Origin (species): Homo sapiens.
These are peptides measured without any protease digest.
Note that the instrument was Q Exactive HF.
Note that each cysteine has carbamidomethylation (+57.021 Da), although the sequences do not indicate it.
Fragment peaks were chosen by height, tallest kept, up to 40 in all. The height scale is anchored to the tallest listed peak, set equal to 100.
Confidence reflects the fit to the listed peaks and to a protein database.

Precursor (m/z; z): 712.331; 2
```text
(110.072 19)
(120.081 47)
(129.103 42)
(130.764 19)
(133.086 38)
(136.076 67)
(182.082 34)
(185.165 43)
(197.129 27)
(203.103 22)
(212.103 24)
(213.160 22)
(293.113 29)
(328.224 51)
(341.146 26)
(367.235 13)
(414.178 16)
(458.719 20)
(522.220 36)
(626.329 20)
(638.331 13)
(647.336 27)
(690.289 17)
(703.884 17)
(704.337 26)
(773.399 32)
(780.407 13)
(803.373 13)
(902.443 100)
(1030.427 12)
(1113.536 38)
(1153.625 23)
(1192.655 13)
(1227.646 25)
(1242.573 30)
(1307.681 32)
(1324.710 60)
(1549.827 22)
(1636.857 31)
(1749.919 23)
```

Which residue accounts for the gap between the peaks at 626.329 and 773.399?
Observed difference: 147.070. Matching residue: phenylalanine (F). Residue mass: 147.068.

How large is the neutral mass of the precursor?
1422.647 Da, from (m/z − 1.00728) × 2.

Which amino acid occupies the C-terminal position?
Y (tyrosine).

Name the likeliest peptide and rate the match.
VLEFHFEPNEY (prob. 99%)

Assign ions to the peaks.
182.082 -> y1, 522.220 -> y4, 213.160 -> b2, 626.329 -> b5, 773.399 -> b6, 902.443 -> b7, 1113.536 -> b9, 1242.573 -> b10, 293.113 -> y2-H2O, 185.165 -> a2, 212.103 -> internal-PN, 341.146 -> internal-EPN, 414.178 -> internal-EFH, 110.072 -> imm(H), 120.081 -> imm(F), 136.076 -> imm(Y)

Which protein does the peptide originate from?
Nucleosome assembly protein 1-like 1 (NAP1L1, P55209), residues 213 to 223.

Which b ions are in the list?
b2, b5, b6, b7, b9 and b10.

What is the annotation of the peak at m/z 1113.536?
Ion b9 is the peak at m/z 1113.536: the first 9 residues (VLEFHFEPN), charge 1+.

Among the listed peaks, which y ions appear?
y1 and y4.